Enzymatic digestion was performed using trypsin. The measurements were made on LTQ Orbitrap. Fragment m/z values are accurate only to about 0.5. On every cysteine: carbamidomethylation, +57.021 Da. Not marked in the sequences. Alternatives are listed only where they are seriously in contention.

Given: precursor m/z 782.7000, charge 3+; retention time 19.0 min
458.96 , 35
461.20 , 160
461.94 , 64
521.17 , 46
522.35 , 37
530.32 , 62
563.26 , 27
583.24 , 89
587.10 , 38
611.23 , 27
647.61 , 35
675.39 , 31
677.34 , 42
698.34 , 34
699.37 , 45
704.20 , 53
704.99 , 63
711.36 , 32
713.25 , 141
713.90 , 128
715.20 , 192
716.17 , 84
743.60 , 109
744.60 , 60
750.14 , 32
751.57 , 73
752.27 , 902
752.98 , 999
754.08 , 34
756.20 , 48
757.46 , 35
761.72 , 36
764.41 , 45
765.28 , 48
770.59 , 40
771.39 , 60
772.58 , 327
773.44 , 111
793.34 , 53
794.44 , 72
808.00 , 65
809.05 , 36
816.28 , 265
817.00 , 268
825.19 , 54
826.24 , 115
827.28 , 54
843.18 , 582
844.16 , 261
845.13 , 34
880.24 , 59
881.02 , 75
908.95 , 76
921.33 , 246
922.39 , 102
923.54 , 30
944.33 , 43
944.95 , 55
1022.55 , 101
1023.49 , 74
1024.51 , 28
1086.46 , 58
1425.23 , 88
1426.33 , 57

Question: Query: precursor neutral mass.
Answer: Multiplying (m/z − 1.00728) by 3 gives a neutral mass of 2345.078 Da.

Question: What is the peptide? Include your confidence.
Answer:
#1 SDQQQQQPGQDGQPFFNIQR (0.99)

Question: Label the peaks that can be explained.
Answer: 530.32 -> y4; 677.34 -> y5; 921.33 -> y7; 461.20 -> y7²⁺; 611.23 -> y10²⁺; 675.39 -> y11²⁺; 752.27 -> y13²⁺; 816.28 -> y14²⁺; 880.24 -> y15²⁺; 944.33 -> y16²⁺; 458.96 -> b4; 587.10 -> b5; 715.20 -> b6; 843.18 -> b7; 563.26 -> b10²⁺; 1425.23 -> b13; 713.25 -> b13²⁺; 761.72 -> b14²⁺; 908.95 -> b16²⁺; 1022.55 -> b18²⁺; 1086.46 -> b19²⁺; 825.19 -> b7-H2O; 743.60 -> y13-H2O²⁺ or y13-NH3²⁺; 826.24 -> b7-NH3 or b15-H2O²⁺; 716.17 -> b6 isotope; 844.16 -> b7 isotope; 922.39 -> y7 isotope; 1426.33 -> b13 isotope

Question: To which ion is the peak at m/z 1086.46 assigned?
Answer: The peak at m/z 1086.46 is b19²⁺: the first 19 residues (SDQQQQQPGQDGQPFFNIQ), charge 2+.

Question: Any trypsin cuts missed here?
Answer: It has none.